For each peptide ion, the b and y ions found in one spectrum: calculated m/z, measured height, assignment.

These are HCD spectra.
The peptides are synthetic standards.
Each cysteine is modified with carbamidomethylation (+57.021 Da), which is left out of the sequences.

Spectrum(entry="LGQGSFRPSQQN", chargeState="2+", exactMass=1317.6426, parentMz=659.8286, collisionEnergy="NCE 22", peaks=[(133.06, 6, "y_1+"), (171.11, 5, "b_2+"), (261.12, 21, "y_2+"), (299.17, 25, "b_3+"), (356.19, 9, "b_4+"), (389.18, 4, "y_3+"), (443.22, 6, "b_5+"), (476.21, 1, "y_4+"), (510.75, 1, "y_9++"), (529.77, 7, "b_10++"), (573.26, 63, "y_5+"), (574.78, 45, "y_10++"), (590.29, 6, "b_6+"), (593.80, 100, "b_11++"), (603.29, 27, "y_11++"), (729.36, 23, "y_6+"), (746.39, 71, "b_7+"), (843.45, 2, "b_8+"), (876.43, 23, "y_7+"), (930.48, 9, "b_9+"), (963.46, 17, "y_8+"), (1020.49, 53, "y_9+"), (1058.54, 36, "b_10+"), (1148.54, 1, "y_10+"), (1186.60, 5, "b_11+"), (1205.57, 5, "y_11+")])

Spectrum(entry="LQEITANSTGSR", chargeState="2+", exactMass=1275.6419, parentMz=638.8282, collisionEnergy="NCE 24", peaks=[(175.12, 2, "y_1+"), (242.15, 100, "b_2+"), (262.15, 2, "y_2+"), (319.17, 7, "y_3+"), (371.19, 69, "b_3+"), (420.22, 6, "y_4+"), (484.28, 24, "b_4+"), (507.25, 10, "y_5+"), (518.26, 6, "y_10++"), (582.29, 17, "y_11++"), (585.32, 7, "b_5+"), (621.30, 37, "y_6+"), (656.36, 5, "b_6+"), (692.33, 36, "y_7+"), (793.38, 86, "y_8+"), (906.46, 36, "y_9+"), (1035.51, 88, "y_10+")])

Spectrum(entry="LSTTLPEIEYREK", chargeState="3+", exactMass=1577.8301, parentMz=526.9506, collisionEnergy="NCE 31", peaks=[(147.11, 2, "y_1+"), (201.12, 13, "b_2+"), (276.16, 1, "y_2+"), (403.22, 2, "b_4+"), (419.23, 2, "y_6++"), (432.26, 2, "y_3+"), (483.75, 2, "y_7++"), (532.27, 100, "y_8++"), (588.82, 24, "y_9++"), (595.32, 12, "y_4+"), (639.34, 9, "y_10++"), (689.86, 17, "y_11++"), (724.36, 19, "y_5+"), (733.38, 18, "y_12++"), (837.45, 15, "y_6+"), (966.49, 8, "y_7+"), (1063.54, 74, "y_8+"), (1176.63, 3, "y_9+"), (1277.67, 1, "y_10+")])

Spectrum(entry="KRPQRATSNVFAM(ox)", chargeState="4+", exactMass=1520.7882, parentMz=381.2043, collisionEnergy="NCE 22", peaks=[(166.05, 37, "y_1+"), (237.09, 10, "y_2+"), (347.20, 5, "b_9+++"), (380.22, 9, "b_10+++"), (384.16, 1, "y_3+"), (429.24, 4, "b_11+++"), (452.92, 3, "b_12+++"), (463.27, 2, "b_8++"), (520.29, 45, "b_9++"), (569.83, 100, "b_10++"), (643.36, 38, "b_11++")])

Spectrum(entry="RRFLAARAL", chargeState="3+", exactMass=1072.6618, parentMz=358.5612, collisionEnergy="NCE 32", peaks=[(132.10, 20, "y_1+"), (157.11, 25, "b_2++"), (203.14, 8, "y_2+"), (230.64, 4, "b_3++"), (251.16, 3, "y_5++"), (287.18, 4, "b_4++"), (313.21, 3, "b_2+"), (322.70, 11, "b_5++"), (358.22, 19, "b_6++"), (359.24, 34, "y_3+"), (430.28, 50, "y_4+"), (459.29, 4, "y_8++"), (501.31, 100, "y_5+"), (614.40, 21, "y_6+"), (644.40, 4, "b_5+"), (715.44, 5, "b_6+"), (761.47, 15, "y_7+")])

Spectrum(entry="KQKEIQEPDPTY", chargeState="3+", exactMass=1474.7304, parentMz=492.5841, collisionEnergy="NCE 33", peaks=[(182.08, 100, "y_1+"), (257.16, 6, "b_2+"), (283.13, 8, "y_2+"), (314.19, 1, "b_5++"), (378.22, 2, "b_6++"), (380.18, 3, "y_3+"), (385.26, 3, "b_3+"), (442.75, 17, "b_7++"), (491.27, 9, "b_8++"), (514.30, 5, "b_4+"), (548.79, 90, "b_9++"), (597.31, 7, "b_10++"), (627.38, 9, "b_5+"), (647.84, 3, "b_11++"), (755.44, 9, "b_6+"), (884.48, 20, "b_7+"), (981.54, 1, "b_8+"), (1096.56, 10, "b_9+")])

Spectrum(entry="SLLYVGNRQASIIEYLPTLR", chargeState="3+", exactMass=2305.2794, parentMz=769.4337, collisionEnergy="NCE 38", peaks=[(175.12, 100, "y_1+"), (201.12, 82, "b_2+"), (288.20, 9, "y_2+"), (314.21, 32, "b_3+"), (486.30, 59, "y_4+"), (599.39, 15, "y_5+"), (762.45, 35, "y_6+"), (865.98, 8, "y_15++"), (891.49, 33, "y_7+"), (915.52, 14, "y_16++"), (997.05, 8, "y_17++"), (1004.58, 9, "y_8+"), (1189.63, 8, "b_11+"), (1275.73, 9, "y_11+")])

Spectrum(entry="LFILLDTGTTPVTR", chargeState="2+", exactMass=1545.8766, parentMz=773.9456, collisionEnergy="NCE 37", peaks=[(175.12, 12, "y_1+"), (261.16, 100, "b_2+"), (276.17, 7, "y_2+"), (374.24, 43, "b_3+"), (472.29, 19, "y_4+"), (487.33, 8, "b_4+"), (573.34, 8, "y_5+"), (674.38, 7, "y_6+"), (731.40, 29, "y_7+"), (832.45, 56, "y_8+"), (947.48, 66, "y_9+"), (1060.56, 48, "y_10+"), (1173.65, 28, "y_11+"), (1286.73, 7, "y_12+")])

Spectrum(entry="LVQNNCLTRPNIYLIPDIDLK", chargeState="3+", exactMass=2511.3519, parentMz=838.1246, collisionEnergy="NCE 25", peaks=[(147.11, 7, "y_1+"), (213.16, 34, "b_2+"), (260.20, 26, "y_2+"), (341.22, 22, "b_3+"), (350.70, 7, "y_6++"), (375.22, 6, "y_3+"), (407.24, 3, "y_7++"), (455.26, 9, "b_4+"), (488.31, 12, "y_4+"), (550.29, 15, "b_9++"), (569.30, 12, "b_5+"), (655.84, 12, "b_11++"), (700.39, 100, "y_6+"), (707.40, 18, "y_12++"), (712.38, 15, "b_12++"), (729.33, 5, "b_6+"), (785.45, 42, "y_13++"), (793.91, 17, "b_13++"), (813.47, 33, "y_7+"), (835.98, 40, "y_14++"), (842.42, 9, "b_7+"), (850.45, 18, "b_14++"), (892.52, 35, "y_15++"), (906.99, 6, "b_15++"), (926.56, 30, "y_8+"), (972.53, 37, "y_16++"), (1029.56, 35, "y_17++"), (1086.58, 94, "y_18++"), (1089.62, 32, "y_9+"), (1099.57, 10, "b_9+"), (1150.61, 73, "y_19++"), (1413.80, 14, "y_12+")])

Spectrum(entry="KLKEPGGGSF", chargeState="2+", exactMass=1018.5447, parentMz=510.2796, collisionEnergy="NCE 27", peaks=[(166.09, 36, "y_1+"), (242.19, 8, "b_2+"), (253.12, 25, "y_2+"), (310.14, 5, "y_3+"), (370.28, 11, "b_3+"), (427.74, 40, "b_9++"), (499.32, 44, "b_4+"), (521.24, 100, "y_6+"), (767.44, 18, "b_8+"), (778.37, 12, "y_8+"), (854.47, 24, "b_9+"), (891.46, 26, "y_9+")])

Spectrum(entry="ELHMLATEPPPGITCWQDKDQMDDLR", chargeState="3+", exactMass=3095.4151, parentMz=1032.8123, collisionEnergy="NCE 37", peaks=[(175.12, 77, "y_1+"), (288.20, 100, "y_2+"), (380.19, 96, "b_3+"), (403.23, 17, "y_3+"), (511.23, 40, "b_4+"), (624.32, 23, "b_5+"), (777.36, 24, "y_6+"), (796.40, 15, "b_7+"), (892.38, 20, "y_7+"), (925.44, 17, "b_8+"), (1020.48, 19, "y_8+"), (1037.97, 49, "y_17++"), (1086.50, 18, "y_18++"), (1449.64, 19, "y_11+")])